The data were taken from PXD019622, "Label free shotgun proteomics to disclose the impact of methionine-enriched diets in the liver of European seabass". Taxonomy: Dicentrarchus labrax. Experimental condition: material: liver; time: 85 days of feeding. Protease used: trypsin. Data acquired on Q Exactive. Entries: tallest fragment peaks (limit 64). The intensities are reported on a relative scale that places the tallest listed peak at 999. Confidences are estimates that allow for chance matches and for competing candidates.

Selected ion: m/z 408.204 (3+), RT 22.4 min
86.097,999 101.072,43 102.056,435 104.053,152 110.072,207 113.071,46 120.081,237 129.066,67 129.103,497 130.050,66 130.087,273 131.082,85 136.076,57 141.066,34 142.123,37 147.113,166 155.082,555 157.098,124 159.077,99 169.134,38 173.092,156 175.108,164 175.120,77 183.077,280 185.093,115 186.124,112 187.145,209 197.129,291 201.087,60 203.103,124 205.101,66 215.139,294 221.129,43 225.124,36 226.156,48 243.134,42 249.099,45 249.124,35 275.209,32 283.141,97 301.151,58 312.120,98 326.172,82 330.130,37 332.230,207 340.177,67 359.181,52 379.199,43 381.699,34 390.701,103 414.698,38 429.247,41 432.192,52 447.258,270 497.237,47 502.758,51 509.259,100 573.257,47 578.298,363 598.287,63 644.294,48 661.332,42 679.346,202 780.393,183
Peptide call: EAEITTMDGKK
Assignment confidence: very high, 99%
Formula: C50H87N13O20S; Calculated monoisotopic mass: 1221.5911 Da; Intensity explained: 70%; Backbone bonds with an ion: 9 of 10; Precursor neutral mass: 1221.590 Da; Order not shown by the fragments: E1-A2
Peak identities:
147.113  y1
275.209  y2
332.230  y3
447.258  y4
578.298  y5
679.346  y6
340.177  y6++
780.393  y7
390.701  y7++
201.087  b2
330.130  b3
129.103  y1-H2O
130.087  y1-NH3
429.247  y4-H2O
661.332  y6-H2O
381.699  y7-H2O++
502.758  y9-H2O++
183.077  b2-H2O
312.120  b3-H2O
102.056  a1
173.092  a2
175.108  int. TT-CO
185.093  int. TT-H2O
186.124  int. GK
187.145  int. IT-CO
197.129  int. IT-H2O
203.103  int. TT
215.139  int. IT
225.124  int. EI-H2O
243.134  int. EI
301.151  int. DGK
432.192  int. MDGK
86.097  imm L/I
104.053  imm M